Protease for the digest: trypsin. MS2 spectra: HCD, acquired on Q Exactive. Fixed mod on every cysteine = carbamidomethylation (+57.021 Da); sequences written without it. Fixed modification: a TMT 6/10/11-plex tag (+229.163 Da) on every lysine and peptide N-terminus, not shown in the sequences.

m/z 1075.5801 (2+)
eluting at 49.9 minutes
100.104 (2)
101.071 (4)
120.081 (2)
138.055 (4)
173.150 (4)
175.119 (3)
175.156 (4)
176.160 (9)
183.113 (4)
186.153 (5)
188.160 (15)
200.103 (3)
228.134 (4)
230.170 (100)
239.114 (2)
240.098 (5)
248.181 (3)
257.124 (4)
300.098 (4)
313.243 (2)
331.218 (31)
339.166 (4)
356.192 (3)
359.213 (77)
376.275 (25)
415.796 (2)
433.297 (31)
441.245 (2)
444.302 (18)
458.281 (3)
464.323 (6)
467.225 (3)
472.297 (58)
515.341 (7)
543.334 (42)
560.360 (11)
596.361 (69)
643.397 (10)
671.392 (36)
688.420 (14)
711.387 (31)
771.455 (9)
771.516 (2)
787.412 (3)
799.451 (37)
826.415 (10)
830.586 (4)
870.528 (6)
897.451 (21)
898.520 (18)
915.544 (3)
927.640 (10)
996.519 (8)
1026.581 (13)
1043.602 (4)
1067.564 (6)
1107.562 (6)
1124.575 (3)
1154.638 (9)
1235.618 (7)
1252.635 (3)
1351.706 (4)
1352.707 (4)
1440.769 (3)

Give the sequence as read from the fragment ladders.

Taking the precursor at m/z 1075.5801 with its charge of 2+, we get a neutral mass of 2149.146 Da.

The y series is read from the C-terminus and starts from water plus a proton (19.018):
y1 376.275: +357.257 = K(+229.16)
y2 433.297: +57.022 = G
y3 596.361: +163.064 = Y
y4 711.387: +115.026 = D
y5 826.415: +115.028 = D
y6 897.451: +71.036 = A
y7 996.519: +99.068 = V
y8 1124.575: +128.056 = Q
y9 1252.635: +128.060 = Q
y10 1351.706: +99.071 = V
The whole peptide (MH+) lies 798.45 above the last y ion, matching residues not identified by this step

b ladder as read from the N-terminus, with a proton (1.007) as the base:
b1 359.213: +358.206 = E with the terminal +229.16
b2 472.297: +113.084 = L/I
b3 543.334: +71.037 = A
b4 671.392: +128.058 = Q
b5 799.451: +128.059 = Q
b6 898.520: +99.069 = V
b7 1026.581: +128.061 = Q
b8 1154.638: +128.057 = Q

Match = ELAQQVQQVADDYGK, mass (calc.) = 2149.142 Da. These steps cannot tell L from I.

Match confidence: 99%
Peak identities: {"101.071": "imm(Q)", "200.103": "int AQ", "228.134": "int QV", "230.170": "tag ion", "257.124": "int QQ", "331.218": "a1", "356.192": "int QQV", "359.213": "b1", "376.275": "y1", "433.297": "y2", "441.245": "int LAQQ", "444.302": "a2", "472.297": "b2", "515.341": "a3", "543.334": "b3", "596.361": "y3", "643.397": "a4", "671.392": "b4", "711.387": "y4", "771.455": "a5", "799.451": "b5", "826.415": "y5", "870.528": "a6", "897.451": "y6", "898.520": "b6", "996.519": "y7", "1026.581": "b7", "1124.575": "y8", "1154.638": "b8", "1235.618": "y9-NH3", "1252.635": "y9", "1351.706": "y10", "1352.707": "y10 iso1"}